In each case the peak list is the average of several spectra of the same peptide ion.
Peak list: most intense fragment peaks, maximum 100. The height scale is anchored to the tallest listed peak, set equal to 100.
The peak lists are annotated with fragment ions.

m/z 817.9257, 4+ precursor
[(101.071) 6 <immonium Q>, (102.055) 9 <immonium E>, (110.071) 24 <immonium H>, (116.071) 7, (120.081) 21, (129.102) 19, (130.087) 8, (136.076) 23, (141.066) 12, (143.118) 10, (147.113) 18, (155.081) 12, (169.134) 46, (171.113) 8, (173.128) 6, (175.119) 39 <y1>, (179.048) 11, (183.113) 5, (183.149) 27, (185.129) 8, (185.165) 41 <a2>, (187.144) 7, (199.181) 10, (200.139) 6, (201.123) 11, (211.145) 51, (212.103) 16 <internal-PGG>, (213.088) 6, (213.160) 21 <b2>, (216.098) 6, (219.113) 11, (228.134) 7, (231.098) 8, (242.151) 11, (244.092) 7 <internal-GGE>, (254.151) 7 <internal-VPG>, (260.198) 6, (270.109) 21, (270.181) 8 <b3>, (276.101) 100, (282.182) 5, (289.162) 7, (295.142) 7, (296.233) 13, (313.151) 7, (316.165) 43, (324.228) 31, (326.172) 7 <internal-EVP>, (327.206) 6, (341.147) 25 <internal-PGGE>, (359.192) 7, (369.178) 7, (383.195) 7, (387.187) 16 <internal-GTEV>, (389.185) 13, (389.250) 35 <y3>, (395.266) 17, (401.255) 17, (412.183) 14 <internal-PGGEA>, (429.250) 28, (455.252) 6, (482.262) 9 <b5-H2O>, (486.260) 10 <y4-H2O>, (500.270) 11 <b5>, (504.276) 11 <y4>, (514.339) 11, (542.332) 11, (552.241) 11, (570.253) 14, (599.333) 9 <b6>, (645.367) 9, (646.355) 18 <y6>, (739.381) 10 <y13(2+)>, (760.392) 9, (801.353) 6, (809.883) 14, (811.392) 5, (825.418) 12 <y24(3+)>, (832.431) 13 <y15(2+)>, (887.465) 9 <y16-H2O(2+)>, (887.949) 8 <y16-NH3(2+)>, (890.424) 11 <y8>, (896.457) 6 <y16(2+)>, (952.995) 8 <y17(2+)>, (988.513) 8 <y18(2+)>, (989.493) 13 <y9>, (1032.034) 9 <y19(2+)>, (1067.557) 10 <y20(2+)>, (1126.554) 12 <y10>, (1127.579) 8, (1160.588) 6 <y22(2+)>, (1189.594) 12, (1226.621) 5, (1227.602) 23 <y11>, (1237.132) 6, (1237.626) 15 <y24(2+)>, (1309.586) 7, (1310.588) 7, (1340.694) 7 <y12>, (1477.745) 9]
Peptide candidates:
1) VIGTEVPVPGGEASAIQSVHITHVEDAAN(+0.98)TLR (confidence 99%)
Elemental formula: C141H230N40O49
Intensity explained: 38%
Protein's organism: Escherichia coli
Residues the ladder does not order: V1-I2, T4-E5, P7-V8, P9-G10, G11-E12, S18-V19, E25-D26, T30-L31

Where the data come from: Sample species: Escherichia coli. Fragmented using HCD.